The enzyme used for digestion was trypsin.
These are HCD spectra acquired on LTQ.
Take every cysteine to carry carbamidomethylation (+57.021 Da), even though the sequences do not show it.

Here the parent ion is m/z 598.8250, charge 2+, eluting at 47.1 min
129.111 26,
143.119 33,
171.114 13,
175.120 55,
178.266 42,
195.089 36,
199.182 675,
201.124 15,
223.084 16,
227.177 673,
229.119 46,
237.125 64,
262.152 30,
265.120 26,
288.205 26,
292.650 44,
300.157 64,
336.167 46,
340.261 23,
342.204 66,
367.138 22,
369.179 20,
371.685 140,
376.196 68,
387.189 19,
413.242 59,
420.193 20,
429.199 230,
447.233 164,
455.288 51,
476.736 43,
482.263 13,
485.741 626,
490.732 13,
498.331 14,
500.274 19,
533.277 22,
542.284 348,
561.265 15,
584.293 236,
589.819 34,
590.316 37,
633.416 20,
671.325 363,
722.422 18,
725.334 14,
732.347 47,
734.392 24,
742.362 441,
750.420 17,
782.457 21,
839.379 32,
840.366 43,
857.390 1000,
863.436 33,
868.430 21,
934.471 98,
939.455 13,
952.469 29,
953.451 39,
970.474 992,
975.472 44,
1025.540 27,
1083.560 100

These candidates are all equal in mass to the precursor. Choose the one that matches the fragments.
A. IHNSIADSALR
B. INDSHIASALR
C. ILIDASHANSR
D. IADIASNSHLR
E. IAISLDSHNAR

C, sequence ILIDASHANSR. Tally of matched b and y ions: 5 for A, 5 for B, 20 for C, 6 for D and 6 for E.

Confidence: 0.99
Annotated peaks: y1 175.12, a2 199.18, internal ID-CO 201.12, b2 227.18, internal ID 229.12, y2 262.15, y5++ 292.65, internal IDA 300.16, y6++ 336.17, b3 340.26, internal LID 342.20, y7++ 371.69, y3 376.20, internal IDAS 387.19, internal LIDA 413.24, y8-H2O++ 420.19, y8++ 429.20, y4 447.23, b4 455.29, y9-H2O++ 476.74, y9++ 485.74, y10-H2O++ 533.28, y10++ 542.28, y5 584.29, parent-H2O++ 589.82, parent-NH3++ 590.32, y6 671.33, a7 722.42, y7-NH3 725.33, y7 742.36, b7 750.42, y8-H2O 839.38, y8-NH3 840.37, y8 857.39, y9-H2O 952.47, y9-NH3 953.45, y9 970.47, y10 1083.56